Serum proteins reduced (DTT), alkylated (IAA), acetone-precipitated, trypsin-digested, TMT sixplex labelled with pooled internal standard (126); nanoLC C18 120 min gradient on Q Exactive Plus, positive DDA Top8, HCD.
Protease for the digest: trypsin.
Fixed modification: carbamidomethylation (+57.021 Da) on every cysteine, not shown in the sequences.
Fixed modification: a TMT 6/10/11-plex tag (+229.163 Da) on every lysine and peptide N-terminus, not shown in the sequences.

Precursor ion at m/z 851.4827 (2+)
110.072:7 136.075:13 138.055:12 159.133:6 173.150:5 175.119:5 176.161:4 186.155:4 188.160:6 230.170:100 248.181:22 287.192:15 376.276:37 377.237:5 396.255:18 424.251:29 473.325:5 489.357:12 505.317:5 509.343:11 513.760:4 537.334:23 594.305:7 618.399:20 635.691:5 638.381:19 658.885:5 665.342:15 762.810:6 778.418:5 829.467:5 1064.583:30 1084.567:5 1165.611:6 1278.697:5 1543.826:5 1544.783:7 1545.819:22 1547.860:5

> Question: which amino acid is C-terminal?
Lysine, i.e. K.

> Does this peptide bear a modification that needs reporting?
No, there is none to report.

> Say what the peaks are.
376.276	y1
489.357	y2
618.399	y3
1064.583	y7
1278.697	y9
287.192	b1
424.251	b2
537.334	b3
638.381	b4
1084.567	b8
396.255	a2
509.343	a3
110.072	imm. H
136.075	imm. Y
230.170	whole tag

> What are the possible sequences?
- GHLTPYADELK, probability 99%